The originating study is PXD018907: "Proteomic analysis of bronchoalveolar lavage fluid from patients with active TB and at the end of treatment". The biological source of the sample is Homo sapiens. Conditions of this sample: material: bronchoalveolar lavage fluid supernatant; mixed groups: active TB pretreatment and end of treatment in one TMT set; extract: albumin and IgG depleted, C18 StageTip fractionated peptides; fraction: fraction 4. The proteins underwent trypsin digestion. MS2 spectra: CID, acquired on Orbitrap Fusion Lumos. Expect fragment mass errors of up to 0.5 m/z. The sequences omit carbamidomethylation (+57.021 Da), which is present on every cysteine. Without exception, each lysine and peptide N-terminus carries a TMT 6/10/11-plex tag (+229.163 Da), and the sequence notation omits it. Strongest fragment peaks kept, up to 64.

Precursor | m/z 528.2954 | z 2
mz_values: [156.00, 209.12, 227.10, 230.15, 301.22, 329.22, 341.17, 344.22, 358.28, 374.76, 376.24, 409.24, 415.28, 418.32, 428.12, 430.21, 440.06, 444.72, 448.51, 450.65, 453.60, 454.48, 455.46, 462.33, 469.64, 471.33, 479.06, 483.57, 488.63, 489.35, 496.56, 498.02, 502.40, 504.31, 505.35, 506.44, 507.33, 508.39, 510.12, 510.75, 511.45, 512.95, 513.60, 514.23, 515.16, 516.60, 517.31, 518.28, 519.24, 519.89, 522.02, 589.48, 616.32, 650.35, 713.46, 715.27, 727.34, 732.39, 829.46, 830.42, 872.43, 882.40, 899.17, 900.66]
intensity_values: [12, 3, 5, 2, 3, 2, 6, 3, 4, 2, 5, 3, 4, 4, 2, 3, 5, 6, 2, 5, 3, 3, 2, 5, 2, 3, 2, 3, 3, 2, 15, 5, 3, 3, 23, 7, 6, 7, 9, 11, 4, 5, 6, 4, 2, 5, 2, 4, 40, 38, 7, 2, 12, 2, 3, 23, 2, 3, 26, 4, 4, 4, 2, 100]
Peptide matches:
1. VTWVNAH [0.99]
Monoisotopic mass: 1054.5763 Da
Intensity explained: 49%
Backbone bonds with an ion: 6 of 6
Species: Homo sapiens
Stretches of unproven order: none
Identified fragments:
- 156.00: y1
- 209.12: y2-H2O
- 227.10: y2
- 301.22: a1
- 329.22: b1
- 341.17: y3
- 430.21: b2
- 519.24: parent-H2O^2
- 616.32: b3
- 715.27: b4
- 727.34: y6
- 829.46: b5
- 830.42: b5+i
- 882.40: b6-H2O
- 900.66: b6